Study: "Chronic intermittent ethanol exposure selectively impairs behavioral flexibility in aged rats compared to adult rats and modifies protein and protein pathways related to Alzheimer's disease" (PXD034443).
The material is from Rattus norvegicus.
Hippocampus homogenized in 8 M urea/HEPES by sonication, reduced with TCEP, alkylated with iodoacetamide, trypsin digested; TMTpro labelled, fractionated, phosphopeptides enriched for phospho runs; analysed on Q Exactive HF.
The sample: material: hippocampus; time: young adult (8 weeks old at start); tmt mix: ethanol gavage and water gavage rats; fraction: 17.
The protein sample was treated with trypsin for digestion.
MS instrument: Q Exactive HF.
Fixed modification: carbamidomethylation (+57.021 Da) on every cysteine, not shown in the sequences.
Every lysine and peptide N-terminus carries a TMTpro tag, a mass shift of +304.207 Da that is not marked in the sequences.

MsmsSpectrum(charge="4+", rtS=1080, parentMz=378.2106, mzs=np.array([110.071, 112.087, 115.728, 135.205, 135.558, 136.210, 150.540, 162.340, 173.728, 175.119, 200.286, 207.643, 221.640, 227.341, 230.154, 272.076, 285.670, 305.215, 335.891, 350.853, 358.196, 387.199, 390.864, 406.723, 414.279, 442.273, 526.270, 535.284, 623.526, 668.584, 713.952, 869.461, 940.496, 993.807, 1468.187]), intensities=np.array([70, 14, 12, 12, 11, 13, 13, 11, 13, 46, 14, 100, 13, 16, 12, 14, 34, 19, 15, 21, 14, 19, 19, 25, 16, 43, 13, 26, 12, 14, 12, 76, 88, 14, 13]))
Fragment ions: 110.071 imm(H), 112.087 imm(R-NH3), 175.119 y1, 221.640 b1++, 285.670 b2++, 305.215 intact tag, 358.196 y6++, 387.199 y3, 406.723 y7++, 414.279 a1, 442.273 b1, 526.270 y4-NH3, 869.461 y8, 940.496 y9
Top candidate: HQAGPATRPDR
Assignment confidence: 99%
Molecular formula: C57[13C]7H105N21[15N]2O19 | Monoisotopic mass: 1508.8133 Da | Error: +0.0 ppm | Intensity explained: 56% | Source protein: Shisa family member 7 (Shisa7, D3ZPJ0) | Protein's organism: Rattus norvegicus | Neutral mass: 1508.813 Da | Order not fixed by the main ion series: A6-R8, P9-D10